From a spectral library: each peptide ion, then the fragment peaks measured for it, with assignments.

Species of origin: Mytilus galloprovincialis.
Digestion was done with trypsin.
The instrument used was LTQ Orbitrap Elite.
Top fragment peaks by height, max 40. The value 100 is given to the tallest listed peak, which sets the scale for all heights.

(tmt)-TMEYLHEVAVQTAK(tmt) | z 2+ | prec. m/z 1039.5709
110.071 / 25 "imm(H)"
159.091 / 22
175.119 / 22
230.170 / 87 "whole tag"
248.180 / 91
253.242 / 42
253.254 / 58
255.248 / 75
257.255 / 62
257.268 / 49
259.274 / 63
358.228 / 34
376.275 / 19 "y1"
486.288 / 25
548.359 / 22 "y3"
549.313 / 22
591.299 / 29 "b3"
676.417 / 20 "y4"
701.377 / 25
712.377 / 37
754.364 / 37 "b4"
775.483 / 23 "y5"
846.525 / 32 "y6"
867.443 / 19 "b5"
868.451 / 40
898.457 / 50
945.593 / 16 "y7"
969.493 / 34
1004.506 / 28 "b6"
1066.544 / 93
1133.547 / 39 "b7"
1153.574 / 31
1232.600 / 19
1240.597 / 21
1304.647 / 26
1327.650 / 27
1414.669 / 52
1577.719 / 19
1922.989 / 20
2079.127 / 100
How sure: near certain, 99%